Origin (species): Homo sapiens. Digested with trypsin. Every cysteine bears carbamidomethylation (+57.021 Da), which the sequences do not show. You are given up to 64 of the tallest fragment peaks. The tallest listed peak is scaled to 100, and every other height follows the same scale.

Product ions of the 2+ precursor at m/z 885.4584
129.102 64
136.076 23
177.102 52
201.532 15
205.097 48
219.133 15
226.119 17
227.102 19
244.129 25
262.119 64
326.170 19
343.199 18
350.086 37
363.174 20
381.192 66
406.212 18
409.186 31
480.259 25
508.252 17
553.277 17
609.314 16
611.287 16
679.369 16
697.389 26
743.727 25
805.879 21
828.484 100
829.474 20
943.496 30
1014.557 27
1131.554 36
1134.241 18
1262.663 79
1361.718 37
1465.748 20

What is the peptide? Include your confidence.
* GFGFVTFADPASVDKVL: 99%

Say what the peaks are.
177.102,a2
205.097,b2
244.129,int. DK
262.119,b3
343.199,int. VDK
381.192,a4
409.186,b4
480.259,a5
508.252,b5
609.314,b6
828.484,y8
943.496,y9
1014.557,y10
1262.663,y12
1361.718,y13

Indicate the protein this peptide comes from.
RNA-binding protein Musashi homolog 2 (MSI2, Q96DH6), residues 63 to 79.

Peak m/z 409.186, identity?
The peak at m/z 409.186 is the ion b4, which here means the first 4 residues (GFGF), charge 1+.